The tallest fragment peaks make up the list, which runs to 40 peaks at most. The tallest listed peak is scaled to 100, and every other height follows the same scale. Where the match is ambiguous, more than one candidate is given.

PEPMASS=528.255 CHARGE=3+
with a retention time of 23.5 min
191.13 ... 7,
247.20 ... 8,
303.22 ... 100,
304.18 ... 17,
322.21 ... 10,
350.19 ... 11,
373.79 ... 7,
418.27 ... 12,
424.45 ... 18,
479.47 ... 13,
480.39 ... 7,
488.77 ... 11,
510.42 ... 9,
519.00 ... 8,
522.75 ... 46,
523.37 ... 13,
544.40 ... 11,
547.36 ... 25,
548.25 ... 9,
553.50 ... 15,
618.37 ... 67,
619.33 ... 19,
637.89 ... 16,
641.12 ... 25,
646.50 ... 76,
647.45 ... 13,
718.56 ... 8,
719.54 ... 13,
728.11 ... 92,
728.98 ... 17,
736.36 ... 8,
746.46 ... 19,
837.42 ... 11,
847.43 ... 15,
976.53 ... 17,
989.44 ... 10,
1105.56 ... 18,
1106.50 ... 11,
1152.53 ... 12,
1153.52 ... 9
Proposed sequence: KYWEETKAEDQR (prob. 0.99)
Calculated mass: 1581.7423 Da
Matched intensity: 71%
Bonds covered: 10 of 11
Precursor neutral mass: 1581.743 Da
Residues the ladder does not order: Q11-R12
Ion assignments:
191.13 ... 7 <n/a>,
247.20 ... 8 <n/a>,
303.22 ... 100 <y2>,
304.18 ... 17 <n/a>,
322.21 ... 10 <n/a>,
350.19 ... 11 <n/a>,
373.79 ... 7 <y6²⁺>,
418.27 ... 12 <y3>,
424.45 ... 18 <y7²⁺>,
479.47 ... 13 <n/a>,
480.39 ... 7 <n/a>,
488.77 ... 11 <y8²⁺>,
510.42 ... 9 <n/a>,
519.00 ... 8 <b8²⁺>,
522.75 ... 46 <n/a>,
523.37 ... 13 <n/a>,
544.40 ... 11 <y9-H2O²⁺>,
547.36 ... 25 <y4>,
548.25 ... 9 <y4 M+1>,
553.50 ... 15 <y9²⁺>,
618.37 ... 67 <y5>,
619.33 ... 19 <y5 M+1>,
637.89 ... 16 <n/a>,
641.12 ... 25 <b10²⁺>,
646.50 ... 76 <y10²⁺>,
647.45 ... 13 <n/a>,
718.56 ... 8 <n/a>,
719.54 ... 13 <n/a>,
728.11 ... 92 <y11²⁺>,
728.98 ... 17 <n/a>,
736.36 ... 8 <b5>,
746.46 ... 19 <y6>,
837.42 ... 11 <b6>,
847.43 ... 15 <y7>,
976.53 ... 17 <y8>,
989.44 ... 10 <n/a>,
1105.56 ... 18 <y9>,
1106.50 ... 11 <y9 M+1>,
1152.53 ... 12 <n/a>,
1153.52 ... 9 <n/a>

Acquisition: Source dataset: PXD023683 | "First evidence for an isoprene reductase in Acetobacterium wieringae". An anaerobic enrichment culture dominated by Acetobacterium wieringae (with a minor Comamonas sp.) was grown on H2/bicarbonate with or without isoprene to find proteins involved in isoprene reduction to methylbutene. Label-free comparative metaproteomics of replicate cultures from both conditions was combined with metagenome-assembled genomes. The enzyme used for digestion was trypsin. Fragmentation was carried out by HCD, with Orbitrap Fusion Lumos as the instrument. Fragment masses are of low resolution, good to about 0.5 m/z.